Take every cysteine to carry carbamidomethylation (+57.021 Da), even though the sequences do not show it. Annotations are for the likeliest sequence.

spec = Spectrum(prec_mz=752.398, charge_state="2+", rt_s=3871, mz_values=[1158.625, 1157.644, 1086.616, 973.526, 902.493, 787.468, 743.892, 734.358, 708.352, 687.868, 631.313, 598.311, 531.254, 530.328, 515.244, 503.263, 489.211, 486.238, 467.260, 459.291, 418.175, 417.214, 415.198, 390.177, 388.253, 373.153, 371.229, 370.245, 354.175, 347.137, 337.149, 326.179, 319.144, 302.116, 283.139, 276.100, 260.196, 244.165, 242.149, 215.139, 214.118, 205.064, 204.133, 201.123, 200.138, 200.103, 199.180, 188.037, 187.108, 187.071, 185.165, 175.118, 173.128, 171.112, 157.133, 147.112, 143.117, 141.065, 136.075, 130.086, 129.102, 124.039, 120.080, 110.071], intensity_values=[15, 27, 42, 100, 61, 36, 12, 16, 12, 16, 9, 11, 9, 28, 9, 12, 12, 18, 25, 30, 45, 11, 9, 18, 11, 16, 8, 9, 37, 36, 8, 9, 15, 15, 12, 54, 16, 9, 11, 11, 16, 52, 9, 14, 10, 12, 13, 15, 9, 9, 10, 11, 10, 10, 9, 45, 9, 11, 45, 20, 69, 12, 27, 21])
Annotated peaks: 147.112 is y1 | 260.196 is y2 | 388.253 is y3 | 459.291 is y4 | 530.328 is y5 | 787.468 is y8 | 902.493 is y9 | 973.526 is y10 | 1086.616 is y11 | 1157.644 is y12 | 205.064 is b2 | 276.100 is b3 | 347.137 is b4 | 418.175 is b5 | 531.254 is b6 | 129.102 is y1-H2O | 130.086 is y1-NH3 | 370.245 is y3-H2O | 371.229 is y3-NH3 | 141.065 is b2-CH4SO | 283.139 is b4-CH4SO | 354.175 is b5-CH4SO | 467.260 is b6-CH4SO | 319.144 is a4 | 390.177 is a5 | 503.263 is a6 | 143.117 is internal VA-CO | 171.112 is internal VA | 173.128 is internal TV-CO | 187.071 is internal AD | 200.103 is internal AQ | 201.123 is internal TV | 214.118 is internal AAA | 242.149 is internal QL
Matches:
  GM[+15.9949]AAAIADGTVAAQLK (0.99)
Molecular formula: C63H110N18O22S
Intensity explained: 69%
Cleavages seen: 12 of 15
Residues whose order the peaks leave open: G1-M2, G9-V11

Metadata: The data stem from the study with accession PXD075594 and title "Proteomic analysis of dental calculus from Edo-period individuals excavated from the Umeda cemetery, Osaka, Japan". Conditions of this sample: organism: Homo sapiens; material: dental calculus (archaeological). The proteins were cleaved with trypsin. The instrument was Q Exactive Plus, and the fragmentation method was HCD.